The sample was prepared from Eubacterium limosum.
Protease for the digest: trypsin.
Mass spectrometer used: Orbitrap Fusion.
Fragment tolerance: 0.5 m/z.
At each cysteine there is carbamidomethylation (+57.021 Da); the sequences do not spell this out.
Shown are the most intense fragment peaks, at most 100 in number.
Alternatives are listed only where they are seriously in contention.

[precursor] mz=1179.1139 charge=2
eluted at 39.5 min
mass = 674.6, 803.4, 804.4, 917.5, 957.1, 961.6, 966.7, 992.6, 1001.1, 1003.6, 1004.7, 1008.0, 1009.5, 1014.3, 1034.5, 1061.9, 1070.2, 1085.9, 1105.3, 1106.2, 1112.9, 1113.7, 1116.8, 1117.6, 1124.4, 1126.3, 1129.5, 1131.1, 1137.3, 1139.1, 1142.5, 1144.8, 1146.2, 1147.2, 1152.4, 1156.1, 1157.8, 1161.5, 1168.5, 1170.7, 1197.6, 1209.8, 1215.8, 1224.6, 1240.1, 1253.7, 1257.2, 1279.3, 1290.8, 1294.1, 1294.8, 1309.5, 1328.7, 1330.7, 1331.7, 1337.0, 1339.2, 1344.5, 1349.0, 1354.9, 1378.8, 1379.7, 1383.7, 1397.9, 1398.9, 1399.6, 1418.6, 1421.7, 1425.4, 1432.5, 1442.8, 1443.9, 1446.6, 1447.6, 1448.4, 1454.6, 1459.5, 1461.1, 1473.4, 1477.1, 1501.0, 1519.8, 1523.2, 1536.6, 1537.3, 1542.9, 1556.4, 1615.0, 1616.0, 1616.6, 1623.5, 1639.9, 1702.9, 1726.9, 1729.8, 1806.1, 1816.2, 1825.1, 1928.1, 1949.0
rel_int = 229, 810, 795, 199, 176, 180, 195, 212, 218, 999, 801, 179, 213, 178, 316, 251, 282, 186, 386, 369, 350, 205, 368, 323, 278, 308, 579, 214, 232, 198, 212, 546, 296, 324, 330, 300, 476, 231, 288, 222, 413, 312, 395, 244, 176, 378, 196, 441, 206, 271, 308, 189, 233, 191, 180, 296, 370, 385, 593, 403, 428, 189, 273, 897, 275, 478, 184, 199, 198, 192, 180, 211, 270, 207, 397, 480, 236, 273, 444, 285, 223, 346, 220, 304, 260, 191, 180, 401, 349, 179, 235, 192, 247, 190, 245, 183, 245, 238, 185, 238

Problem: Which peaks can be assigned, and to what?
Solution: y6 = 674.6; y7 = 803.4; y9 = 1003.6; y10 = 1116.8; y11 = 1215.8; y12 = 1330.7; y13 = 1443.9; y14 = 1501.0; y15 = 1615.0; y18 = 1928.1; y19^2+ = 1014.3; b11 = 1142.5; b13 = 1354.9; b10-18 = 1009.5; b12-17 = 1224.6; y9 iso1 = 1004.7; y12 iso1 = 1331.7; y15 iso1 = 1616.0

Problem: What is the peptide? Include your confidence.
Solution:
1) SNEVLAENGIDVISIEASELVR: confident, 99%

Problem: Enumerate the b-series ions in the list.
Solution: b11 and b13.

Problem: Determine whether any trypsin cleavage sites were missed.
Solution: No site was missed.

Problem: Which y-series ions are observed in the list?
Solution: y6, y7, y9, y10, y11, y12, y13, y14, y15, y18 and y19.

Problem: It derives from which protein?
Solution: Arginine deiminase (arcA, A0AAC9W1L8), residues 372 to 393.